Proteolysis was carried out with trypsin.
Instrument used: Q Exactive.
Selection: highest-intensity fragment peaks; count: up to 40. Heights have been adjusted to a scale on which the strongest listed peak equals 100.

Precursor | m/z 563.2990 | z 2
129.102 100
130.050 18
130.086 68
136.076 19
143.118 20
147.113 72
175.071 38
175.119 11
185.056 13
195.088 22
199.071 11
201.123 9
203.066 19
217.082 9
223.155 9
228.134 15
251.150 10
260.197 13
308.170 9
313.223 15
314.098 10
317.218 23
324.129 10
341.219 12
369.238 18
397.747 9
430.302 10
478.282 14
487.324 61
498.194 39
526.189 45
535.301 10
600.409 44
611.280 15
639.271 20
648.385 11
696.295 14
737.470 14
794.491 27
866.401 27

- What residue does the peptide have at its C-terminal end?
  K (lysine).

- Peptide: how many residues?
  Residues: 11.

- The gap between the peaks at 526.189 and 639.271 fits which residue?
  Taking the difference yields 113.082, in agreement with leucine or isoleucine (L/I), residue mass 113.084.

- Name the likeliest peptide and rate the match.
  DSEGHIGLGIK
Estimated confidence: 0.99

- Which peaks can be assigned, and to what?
  y1-H2O = 129.102, y1 = 147.113, y1-NH3 = 130.086, y5 = 487.324, b5 = 526.189, y6 = 600.409, a5 = 498.194, a2 = 175.071, y8 = 794.491, b9 = 866.401, y3 = 317.218, int. GH = 195.088, b6 = 639.271, b2 = 203.066, y7++ = 369.238, a6 = 611.280, int. GLG = 228.134, y7 = 737.470, b7 = 696.295, y2 = 260.197, b2-H2O = 185.056, int. IGLG = 341.219, int. SE-H2O = 199.071, int. EGH = 324.129, y4 = 430.302, int. HI = 251.150, b3-H2O = 314.098, y8++ = 397.747, int. GHI = 308.170, int. SE = 217.082, int. HI-CO = 223.155

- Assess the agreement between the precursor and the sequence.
  Theoretical m/z = 563.2986, thus error = +0.8 ppm.

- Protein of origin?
  Small ribosomal subunit protein uS5 (AA0117_g2413, A0A177E3F8, Alternaria alternata), residues 113 to 123 (other genes whose proteins hold it: 2).